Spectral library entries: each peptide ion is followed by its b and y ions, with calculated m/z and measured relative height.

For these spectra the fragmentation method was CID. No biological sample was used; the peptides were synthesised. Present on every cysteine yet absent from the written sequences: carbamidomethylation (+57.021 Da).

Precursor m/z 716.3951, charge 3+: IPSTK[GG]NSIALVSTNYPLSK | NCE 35
909.468 100 "y8+" | 852.452 68 "b15++" | 444.282 67 "y4+" | 570.325 56 "b10++" |
619.859 56 "b11++" | 822.436 46 "y7+" | 607.345 39 "y5+" | 561.314 35 "y10++" |
663.375 34 "b12++" | 1008.536 31 "y9+" | 770.920 26 "b14++" | 513.783 22 "b9++" |
957.520 21 "b17++" | 1001.036 19 "b18++" | 696.890 18 "y13++" | 874.981 14 "y15++" |
504.772 12 "y9++" | 1026.558 11 "b9+" | 641.362 10 "b5+" | 955.521 10 "b8+" |
596.832 8 "y11++" | 721.388 8 "y6+" | 842.437 8 "b7+" | 1139.642 8 "b10+" |
969.021 7 "y17++" | 234.145 6 "y2+" | 298.176 6 "b3+" | 455.237 6 "y8++" |
478.264 6 "b8++" | 1121.620 6 "y10+" | 755.405 5 "b6+" | 900.978 5 "b16++" |
1017.547 5 "y18++" | 753.912 4 "y14++" | 1192.657 4 "y11+" | 347.229 3 "y3+" |
399.224 3 "b4+" | 925.505 3 "y16++" | 1238.710 3 "b11+" | 411.721 2 "y7++" |
653.374 2 "y12++" | 211.144 1 "b2+" | 421.722 1 "b7++"

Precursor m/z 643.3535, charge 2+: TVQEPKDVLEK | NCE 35
828.483 100 "y7+" | 543.295 62 "y9++" | 488.308 50 "y4+" | 798.399 38 "b7+" |
957.525 31 "y8+" | 1085.584 24 "y9+" | 1139.594 21 "b10+" | 458.225 12 "b4+" |
592.830 12 "y10++" | 1010.552 12 "b9+" | 603.335 11 "y5+" | 329.182 10 "b3+" |
414.745 8 "y7++" | 897.468 8 "b8+" | 276.155 7 "y2+" | 389.239 7 "y3+" |
201.123 6 "b2+" | 342.190 4 "b6++" | 683.372 4 "b6+" | 731.430 3 "y6+" |
479.266 1 "y8++" | 505.779 1 "b9++" | 570.301 1 "b10++"

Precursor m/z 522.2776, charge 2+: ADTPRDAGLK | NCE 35
429.246 100 "y8++" | 656.300 34 "b6+" | 388.255 33 "y4+" | 897.442 25 "b9+" |
756.436 8 "y7+" | 378.722 5 "y7++" | 486.759 5 "y9++" | 784.358 5 "b8+" |
503.282 3 "y5+" | 260.197 2 "y2+" | 317.218 2 "y3+" | 727.337 2 "b7+" |
857.484 2 "y8+" | 288.119 1 "b3+" | 449.225 1 "b9++" | 541.273 1 "b5+"

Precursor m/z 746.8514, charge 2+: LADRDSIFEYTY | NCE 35
656.314 100 "b11++" | 1210.574 56 "b10+" | 1047.510 53 "b9+" | 918.468 23 "b8+" |
283.129 19 "y2+" | 605.791 17 "b10++" | 575.235 13 "y4+" | 446.192 10 "y3+" |
1311.622 7 "b11+" | 771.400 6 "b7+" | 524.259 5 "b9++" | 597.277 4 "y9++" |
722.303 3 "y5+" | 571.283 2 "b5+" | 658.315 2 "b6+" | 690.309 2 "y11++" |
654.791 1 "y10++"

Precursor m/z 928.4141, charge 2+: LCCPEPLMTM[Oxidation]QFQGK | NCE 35
791.857 100 "y13++" | 1196.580 83 "y10+" | 1422.676 81 "y12+" | 855.403 26 "y7+" |
434.153 20 "b3+" | 660.248 20 "b5+" | 986.443 18 "y8+" | 1001.425 15 "b8+" |
870.385 14 "b7+" | 1582.706 14 "y13+" | 871.872 10 "y14++" | 711.841 8 "y12++" |
754.355 7 "y6+" | 1652.694 7 "b13+" | 1524.635 6 "b12+" | 1249.508 5 "b10+" |
479.261 4 "y4+" | 607.320 4 "y5+" | 1102.473 4 "b9+" | 1377.567 4 "b11+" |
598.794 3 "y10++" | 1325.623 3 "y11+" | 274.122 2 "b2+" | 332.193 2 "y3+" |
663.315 2 "y11++" | 1099.527 2 "y9+" | 1709.715 1 "b14+"

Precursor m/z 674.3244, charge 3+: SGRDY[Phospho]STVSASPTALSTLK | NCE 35
830.498 100 "y8+" | 596.238 70 "b11++" | 587.838 63 "y12++" | 917.530 55 "y9+" |
416.189 30 "b4+" | 552.721 30 "b10++" | 946.367 23 "b8+" | 538.303 20 "y11++" |
473.687 19 "b8++" | 988.567 19 "y10+" | 1075.599 19 "y11+" | 517.203 18 "b9++" |
638.361 13 "y13++" | 459.269 12 "y9++" | 787.348 12 "b15++" | 448.277 11 "y4+" |
632.398 11 "y6+" | 847.298 11 "b7+" | 659.219 9 "b5+" | 494.787 8 "y10++" |
561.361 8 "y5+" | 733.445 8 "y7+" | 881.388 7 "b17++" | 1191.468 7 "b11+" |
424.153 6 "b7++" | 1104.436 6 "b10+" | 695.288 5 "b13++" | 937.930 5 "b18++" |
361.245 4 "y3+" | 746.250 4 "b6+" | 860.906 4 "y16++" | 938.956 4 "y17++" |
1033.399 4 "b9+" | 1174.668 4 "y12+" | 260.197 3 "y2+" | 367.226 3 "y7++" |
644.764 3 "b12++" | 730.806 3 "b14++" | 301.162 2 "b3+" | 803.392 2 "y15++" |
681.877 1 "y14++" | 967.467 1 "y18++"

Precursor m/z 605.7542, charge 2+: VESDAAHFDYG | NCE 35
982.390 100 "y9+" | 568.238 92 "b10++" | 972.406 55 "b9+" | 229.118 25 "b2+" |
239.103 18 "y2+" | 710.310 14 "b7+" | 709.294 13 "y6+" | 638.257 11 "y5+" |
780.331 11 "y7+" | 486.707 9 "b9++" | 895.358 9 "y8+" | 857.379 7 "b8+" |
556.220 6 "y10++" | 573.251 6 "b6+" | 1111.433 6 "y10+" | 431.177 5 "b4+" |
491.699 5 "y9++" | 501.198 5 "y4+" | 502.214 5 "b5+" | 316.150 3 "b3+" |
354.130 2 "y3+"

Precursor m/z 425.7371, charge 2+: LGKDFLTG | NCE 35
388.221 100 "b7++" | 674.387 73 "b6+" | 177.087 38 "y2+" | 737.383 18 "y7+" |
680.361 9 "y6+" | 414.235 7 "b4+" | 561.303 6 "b5+" | 299.208 5 "b3+" |
171.113 4 "b2+" | 290.171 3 "y3+" | 337.697 2 "b6++" | 369.195 2 "y7++" |
437.239 2 "y4+" | 552.266 2 "y5+" | 775.435 2 "b7+"

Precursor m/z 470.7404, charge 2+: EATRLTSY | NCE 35
269.113 100 "y2+" | 182.081 43 "y1+" | 672.367 17 "b6+" | 370.161 16 "y3+" |
759.400 12 "b7+" | 740.394 7 "y6+" | 483.245 5 "y4+" | 571.320 5 "b5+" |
639.346 3 "y5+" | 201.087 2 "b2+" | 380.203 2 "b7++" | 458.236 2 "b4+"

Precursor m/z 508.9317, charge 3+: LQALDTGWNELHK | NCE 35
642.346 100 "b6+" | 242.150 9 "b2+" | 706.352 9 "y12++" | 492.749 6 "y8++" |
606.804 6 "y10++" | 699.367 4 "b7+" | 550.262 3 "y9++" | 313.187 2 "b3+" |
541.298 2 "b5+" | 640.341 2 "y5+" | 263.653 1 "y4++" | 442.225 1 "y7++" |
689.841 1 "b12++"

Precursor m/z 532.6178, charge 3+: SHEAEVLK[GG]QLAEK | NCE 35
504.759 100 "b8++" | 653.289 90 "b6+" | 766.373 59 "b7+" | 588.335 57 "y5+" |
472.282 54 "y7++" | 625.330 52 "b10++" | 686.378 47 "y11++" | 725.370 46 "b12++" |
460.277 43 "y4+" | 347.193 42 "y3+" | 554.221 38 "b5+" | 415.740 37 "y6++" |
521.816 34 "y8++" | 830.473 32 "y6+" | 425.178 30 "b4+" | 568.788 26 "b9++" |
621.856 24 "y10++" | 225.098 21 "b2+" | 660.849 21 "b11++" | 276.155 15 "y2+" |
354.141 14 "b3+" | 754.907 12 "y12++" | 383.690 9 "b7++" | 943.557 7 "y7+" |
586.338 6 "y9++" | 294.671 4 "y5++" | 230.642 3 "y4++" | 327.148 3 "b6++" |
174.100 2 "y3++" | 213.093 2 "b4++" | 1008.511 2 "b8+" | 277.614 1 "b5++"

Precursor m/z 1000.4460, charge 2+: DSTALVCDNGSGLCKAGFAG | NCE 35
962.930 100 "b19++" | 927.411 70 "b18++" | 1413.589 57 "y14+" | 710.329 31 "y7+" |
880.435 27 "y9+" | 587.304 21 "b6+" | 1512.657 18 "y15+" | 1290.563 17 "b13+" |
942.933 16 "y19++" | 1253.558 16 "y13+" | 550.298 15 "y6+" | 1024.488 15 "y11+" |
1649.726 15 "b16+" | 967.467 14 "y10+" | 1138.531 14 "y12+" | 488.235 13 "b5+" |
853.877 13 "b17++" | 1450.594 13 "b14+" | 862.361 12 "b8+" | 899.417 12 "y18++" |
1120.458 11 "b11+" | 823.413 10 "y8+" | 1578.689 10 "b15+" | 848.893 9 "y17++" |
976.404 9 "b9+" | 813.374 8 "y16++" | 825.367 8 "b16++" | 1706.747 6 "b17+" |
1625.741 5 "y16+" | 422.203 4 "y5+" | 747.334 4 "b7+" | 1033.426 4 "b10+" |
351.166 3 "y4+" | 375.151 3 "b4+" | 569.769 3 "y12++" | 707.298 3 "y14++" |
756.832 3 "y15++" | 789.848 3 "b15++" | 1177.479 3 "b12+" | 627.283 1 "y13++"